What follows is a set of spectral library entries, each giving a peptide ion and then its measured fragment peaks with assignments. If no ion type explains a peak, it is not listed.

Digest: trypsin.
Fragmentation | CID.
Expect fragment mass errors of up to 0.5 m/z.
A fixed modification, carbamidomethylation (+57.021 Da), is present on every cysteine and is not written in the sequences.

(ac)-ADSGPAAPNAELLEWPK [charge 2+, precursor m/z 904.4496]
354.94 8 b4-H2O
430.11 9 y3
470.02 7 b5
523.11 6 b6-H2O
541.06 16 b6
593.98 8 b7-H2O
612.04 29 b7
612.97 9 b7 M+1
718.41 43 y13 2+
746.94 12 y14 2+
790.23 7 y15 2+
806.25 6 b9-NH3
847.96 9 y16 2+
895.36 10 precursor-H2O 2+
1196.22 100 y10
1197.24 85 y10 M+1
1267.22 11 y11
1268.28 11 y11 M+1
Confidence: 99%